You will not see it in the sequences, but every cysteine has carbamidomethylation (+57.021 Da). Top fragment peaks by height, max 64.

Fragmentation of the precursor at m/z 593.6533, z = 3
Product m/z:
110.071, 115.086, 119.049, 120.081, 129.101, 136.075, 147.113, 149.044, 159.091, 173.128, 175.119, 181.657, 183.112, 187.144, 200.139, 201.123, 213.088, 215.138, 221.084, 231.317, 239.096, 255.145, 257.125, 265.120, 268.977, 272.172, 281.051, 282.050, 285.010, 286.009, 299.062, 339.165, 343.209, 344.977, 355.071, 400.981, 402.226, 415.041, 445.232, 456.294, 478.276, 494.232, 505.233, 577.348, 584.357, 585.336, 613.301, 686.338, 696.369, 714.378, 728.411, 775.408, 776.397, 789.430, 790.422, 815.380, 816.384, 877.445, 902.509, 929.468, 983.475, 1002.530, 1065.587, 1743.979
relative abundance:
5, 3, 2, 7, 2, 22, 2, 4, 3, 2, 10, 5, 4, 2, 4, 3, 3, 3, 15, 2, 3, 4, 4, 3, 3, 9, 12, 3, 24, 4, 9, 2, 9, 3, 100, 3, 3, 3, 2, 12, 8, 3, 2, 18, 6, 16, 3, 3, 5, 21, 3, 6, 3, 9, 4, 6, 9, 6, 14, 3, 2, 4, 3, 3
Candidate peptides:
#1 VVAHAVPDLYEELAPR: 99%
Calculated mass: 1777.9363 Da
Error: +1.0 ppm
Matched intensity: 36%
Bond coverage: 10 of 15
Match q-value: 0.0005
Protein: Uncharacterized protein Rv2567 (Rv2567, P9WL97)
Taxon: Mycobacterium tuberculosis
Observed mass: 1777.938 Da
Annotated peaks: 175.119 is y1 +R, 272.172 is y2 +P, 343.209 is y3 +A, 456.294 is y4 +L, 585.336 is y5 +E, 714.378 is y6 +E, 877.445 is y7 +Y, 478.276 is b5, 577.348 is b6 +V, 789.430 is b8 +PD, 902.509 is b9 +L, 1065.587 is b10 +Y, 255.145 is y2-NH3, 696.369 is y6-H2O, 110.071 is imm H, 136.075 is imm Y

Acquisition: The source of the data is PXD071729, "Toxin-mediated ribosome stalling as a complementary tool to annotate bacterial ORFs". Sample organism: Mycobacterium tuberculosis H37Rv. Cleavage enzyme: trypsin. Spectra from Orbitrap Eclipse.